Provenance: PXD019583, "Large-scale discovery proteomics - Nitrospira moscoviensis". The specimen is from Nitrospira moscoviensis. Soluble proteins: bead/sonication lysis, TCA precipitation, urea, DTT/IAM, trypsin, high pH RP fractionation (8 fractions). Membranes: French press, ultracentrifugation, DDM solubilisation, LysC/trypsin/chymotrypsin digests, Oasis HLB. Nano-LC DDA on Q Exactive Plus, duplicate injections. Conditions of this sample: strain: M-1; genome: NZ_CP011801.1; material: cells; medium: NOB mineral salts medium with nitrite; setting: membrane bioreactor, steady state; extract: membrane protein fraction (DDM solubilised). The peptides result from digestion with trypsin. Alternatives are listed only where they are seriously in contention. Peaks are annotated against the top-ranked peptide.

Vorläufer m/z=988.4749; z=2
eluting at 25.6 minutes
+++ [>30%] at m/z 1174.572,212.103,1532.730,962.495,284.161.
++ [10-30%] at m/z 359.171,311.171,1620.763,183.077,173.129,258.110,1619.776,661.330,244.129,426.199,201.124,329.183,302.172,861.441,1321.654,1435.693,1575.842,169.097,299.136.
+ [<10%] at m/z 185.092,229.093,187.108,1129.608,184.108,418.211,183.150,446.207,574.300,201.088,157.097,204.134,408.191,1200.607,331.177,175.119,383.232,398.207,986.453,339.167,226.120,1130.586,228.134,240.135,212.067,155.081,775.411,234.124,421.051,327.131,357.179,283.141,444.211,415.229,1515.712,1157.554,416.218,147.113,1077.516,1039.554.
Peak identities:
574.300 → y(5)
661.330 → y(6) +S
861.441 → y(8) +SL
962.495 → y(9) +T
1077.516 → y(10) +D
1174.572 → y(11) +P
1321.654 → y(12) +F
1435.693 → y(13) +N
1532.730 → y(14) +P
1619.776 → y(15) +S
201.088 → b(2) +EA
258.110 → b(3) +G
357.179 → b(4) +V
444.211 → b(5) +S
1157.554 → y(11)-NH3
1515.712 → y(14)-NH3
183.077 → b(2)-H2O
339.167 → b(4)-H2O
426.199 → b(5)-H2O
329.183 → a(4)
416.218 → a(5)
157.097 → internal-GV
169.097 → internal-VS-H2O
173.129 → internal-SL-CO
184.108 → internal-PN-CO
185.092 → internal-SP
187.108 → internal-VS
201.124 → internal-SL
212.103 → internal-PN
226.120 → internal-GVS-H2O
228.134 → internal-AGV
244.129 → internal-GVS
284.161 → internal-VSP
299.136 → internal-SPN
302.172 → internal-TSL
359.171 → internal-PNF
398.207 → internal-VSPN
446.207 → internal-SPNF
Best hit: EAGVSPNFPDTSLSNRDVA
Estimated confidence: near certain
Lower-ranked matches: n/a
Mods: none
Calculated mass: 1974.9283 Da
Error: +3.5 ppm
Cleavages seen: 12 of 18
Organism: Nitrospira moscoviensis
Measured neutral mass: 1974.935 Da